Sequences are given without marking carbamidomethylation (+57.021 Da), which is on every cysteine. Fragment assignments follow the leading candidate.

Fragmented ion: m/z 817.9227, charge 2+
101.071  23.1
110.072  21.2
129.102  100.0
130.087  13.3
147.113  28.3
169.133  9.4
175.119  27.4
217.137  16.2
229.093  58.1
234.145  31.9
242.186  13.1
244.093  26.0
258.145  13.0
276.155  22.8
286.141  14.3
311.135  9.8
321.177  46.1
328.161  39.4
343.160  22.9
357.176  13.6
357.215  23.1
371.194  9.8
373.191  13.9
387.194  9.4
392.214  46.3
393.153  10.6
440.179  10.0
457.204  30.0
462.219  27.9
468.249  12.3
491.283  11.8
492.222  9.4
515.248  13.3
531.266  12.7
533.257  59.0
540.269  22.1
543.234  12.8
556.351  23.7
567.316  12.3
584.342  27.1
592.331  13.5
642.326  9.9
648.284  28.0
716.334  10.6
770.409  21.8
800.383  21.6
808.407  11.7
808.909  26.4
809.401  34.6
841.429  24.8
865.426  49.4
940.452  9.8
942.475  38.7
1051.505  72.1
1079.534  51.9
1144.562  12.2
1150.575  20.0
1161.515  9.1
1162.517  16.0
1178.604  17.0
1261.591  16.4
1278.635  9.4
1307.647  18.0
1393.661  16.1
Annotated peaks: 147.113 y1 +K | 234.145 y2 +S | 321.177 y3 +S | 392.214 y4 +A | 491.283 y5 +V | 592.331 y6 +T | 808.407 y8 +SE | 865.426 y9 +G | 1051.505 y10 +W | 1150.575 y11 +V | 1278.635 y12 +Q | 1393.661 y13 +D | 242.186 b2 +KL | 357.215 b3 +D | 584.342 b5 +QV | 1144.562 b10 | 129.102 y1-H2O | 130.087 y1-NH3 | 468.249 b4-NH3 | 567.316 b5-NH3 | 258.145 int VAS | 343.160 int DQV | 357.176 int LDQ | 101.071 Q immonium
Potential peptides:
#1 KLDQVWGSETVASSK (confident, 99%)
Modified residues: none; Formula: C71H115N19O25; Share of listed intensity explained: 43%; Peptide ends: one end was not made by the enzyme; Residues whose order the peaks leave open: K1-L2, S8-E9

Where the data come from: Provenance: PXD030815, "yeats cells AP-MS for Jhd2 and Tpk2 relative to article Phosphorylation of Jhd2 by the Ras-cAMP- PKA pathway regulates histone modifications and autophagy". Source organism: Saccharomyces cerevisiae. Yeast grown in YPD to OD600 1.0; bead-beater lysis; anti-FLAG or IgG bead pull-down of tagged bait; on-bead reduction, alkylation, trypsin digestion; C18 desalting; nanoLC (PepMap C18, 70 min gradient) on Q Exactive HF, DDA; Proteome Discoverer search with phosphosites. The sample: material: affinity-purified protein complexes from cell lysate; medium: YPD rich medium; time: grown to OD600 1.0; extract: anti-FLAG or IgG bead affinity purification, on-bead trypsin digest. Digestion of the proteins employed trypsin. The instrument was Q Exactive HF, and the fragmentation method was HCD.